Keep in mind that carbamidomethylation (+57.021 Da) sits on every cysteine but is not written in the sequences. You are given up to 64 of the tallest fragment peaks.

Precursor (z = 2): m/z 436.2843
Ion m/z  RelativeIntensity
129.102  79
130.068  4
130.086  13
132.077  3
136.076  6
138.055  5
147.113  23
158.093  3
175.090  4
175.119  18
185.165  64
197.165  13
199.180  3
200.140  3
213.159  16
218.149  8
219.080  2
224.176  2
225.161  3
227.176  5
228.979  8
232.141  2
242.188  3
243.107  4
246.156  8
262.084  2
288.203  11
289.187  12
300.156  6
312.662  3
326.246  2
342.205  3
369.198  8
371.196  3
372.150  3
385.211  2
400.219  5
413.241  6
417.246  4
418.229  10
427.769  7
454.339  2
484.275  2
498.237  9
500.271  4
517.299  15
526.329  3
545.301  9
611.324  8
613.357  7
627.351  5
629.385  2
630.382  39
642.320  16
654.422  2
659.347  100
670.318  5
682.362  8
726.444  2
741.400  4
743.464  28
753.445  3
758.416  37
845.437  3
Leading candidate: KLLVEAAK
Assignment confidence: 99%
Chemical formula: C40H74N10O11; Calculated mass: 870.5539 Da; Intensity explained: 41%; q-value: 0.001; Cleavage: one end was not made by the enzyme; Order not shown by the fragments: none
Fragment ions:
- 129.102: y1-H2O
- 130.086: y1-NH3
- 147.113: y1
- 200.140: y2-H2O
- 218.149: y2
- 224.176: b2-H2O
- 225.161: b2-NH3
- 242.188: b2
- 289.187: y3
- 300.156: VEA internal
- 326.246: LLV internal
- 342.205: LVE internal
- 371.196: VEAA internal
- 400.219: y4-H2O
- 413.241: LVEA internal
- 418.229: y4
- 427.769: precursor-NH3²⁺
- 454.339: b4
- 500.271: y5-NH3
- 517.299: y5
- 613.357: y6-NH3
- 630.382: y6
- 654.422: b6
- 726.444: y7-NH3
- 743.464: y7

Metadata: Conditions of this sample: organism: Metallosphaera javensis; material: whole cells; treatment: none (host monoculture). Peptides were generated by digestion with trypsin. Data were collected with HCD fragmentation on Orbitrap Exploris 480.